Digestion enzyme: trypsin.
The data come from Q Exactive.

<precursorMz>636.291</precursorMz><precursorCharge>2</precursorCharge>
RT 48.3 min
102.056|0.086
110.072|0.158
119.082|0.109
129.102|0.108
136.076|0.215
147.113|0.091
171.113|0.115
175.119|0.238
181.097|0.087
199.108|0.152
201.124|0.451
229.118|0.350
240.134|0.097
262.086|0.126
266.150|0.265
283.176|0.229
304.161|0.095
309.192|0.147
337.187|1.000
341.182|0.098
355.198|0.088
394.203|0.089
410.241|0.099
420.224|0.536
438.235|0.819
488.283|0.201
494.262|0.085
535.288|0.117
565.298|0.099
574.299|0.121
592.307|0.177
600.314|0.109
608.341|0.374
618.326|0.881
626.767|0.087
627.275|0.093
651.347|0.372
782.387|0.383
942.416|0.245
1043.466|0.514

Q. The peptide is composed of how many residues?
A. 10 amino acid residues.

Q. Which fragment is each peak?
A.
175.119	y1+
304.161	y2+
488.283	y4+
651.347	y5+
782.387	y6+
942.416	y7+
1043.466	y8+
229.118	b2+
201.124	a2+
102.056	immonium E
136.076	immonium Y

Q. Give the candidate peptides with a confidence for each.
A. VETC[+57.0215]MYAIER (very strong, 99%)

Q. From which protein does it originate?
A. Acetylglutamate kinase (argB, A0A9W6GT73, Methylocystis echinoides), residues 247 to 256 (other genes whose proteins hold it: 1).

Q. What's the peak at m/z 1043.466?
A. Peak m/z 1043.466 -> y8+: the last 8 residues (TCMYAIER), charge 1+.

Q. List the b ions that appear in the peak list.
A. b2.

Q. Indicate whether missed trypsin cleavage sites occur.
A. No site was missed.